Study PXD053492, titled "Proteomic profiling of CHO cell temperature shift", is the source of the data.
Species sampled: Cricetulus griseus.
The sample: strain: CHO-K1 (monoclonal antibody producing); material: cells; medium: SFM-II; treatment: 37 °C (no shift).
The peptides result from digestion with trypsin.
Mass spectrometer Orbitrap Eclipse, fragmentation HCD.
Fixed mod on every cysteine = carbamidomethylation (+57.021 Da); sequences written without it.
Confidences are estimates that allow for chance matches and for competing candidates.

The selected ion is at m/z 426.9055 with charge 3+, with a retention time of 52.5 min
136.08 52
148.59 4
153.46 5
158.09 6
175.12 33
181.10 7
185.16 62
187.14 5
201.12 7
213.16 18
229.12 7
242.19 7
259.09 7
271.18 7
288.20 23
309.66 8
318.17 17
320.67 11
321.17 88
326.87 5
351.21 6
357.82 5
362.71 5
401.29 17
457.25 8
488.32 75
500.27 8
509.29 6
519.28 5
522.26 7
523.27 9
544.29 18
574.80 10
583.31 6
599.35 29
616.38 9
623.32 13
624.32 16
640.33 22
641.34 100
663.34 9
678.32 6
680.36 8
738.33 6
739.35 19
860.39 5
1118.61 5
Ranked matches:
#1 LKEEYQSLIR (almost certain)
Modified residues: none
Calculated monoisotopic mass: 1277.6980 Da
Error: -2.6 ppm
Explained intensity: 38%
Cleavages seen: 8 of 9
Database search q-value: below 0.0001
Protein match: Ubiquitin-fold modifier-conjugating enzyme 1 (Ufc1, G3HU13)
Location: 32-41
Species: Cricetulus griseus
Precursor neutral mass: 1277.695 Da
Explained peaks:
136.08 52 imm Y
148.59 4 n/a
153.46 5 n/a
158.09 6 y1-NH3+
175.12 33 y1+
181.10 7 n/a
185.16 62 n/a
187.14 5 n/a
201.12 7 n/a
213.16 18 n/a
229.12 7 n/a
242.19 7 b2+
259.09 7 n/a
271.18 7 y2-NH3+
288.20 23 y2+
309.66 8 n/a
318.17 17 n/a
320.67 11 n/a
321.17 88 n/a
326.87 5 n/a
351.21 6 n/a
357.82 5 n/a
362.71 5 n/a
401.29 17 y3+
457.25 8 n/a
488.32 75 y4+
500.27 8 b4+
509.29 6 n/a
519.28 5 n/a
522.26 7 n/a
523.27 9 n/a
544.29 18 b9-NH3++
574.80 10 y9-NH3++
583.31 6 y9++
599.35 29 y5-NH3+
616.38 9 y5+
623.32 13 n/a
624.32 16 n/a
640.33 22 n/a
641.34 100 n/a
663.34 9 b5+
678.32 6 n/a
680.36 8 n/a
738.33 6 n/a
739.35 19 n/a
860.39 5 n/a
1118.61 5 n/a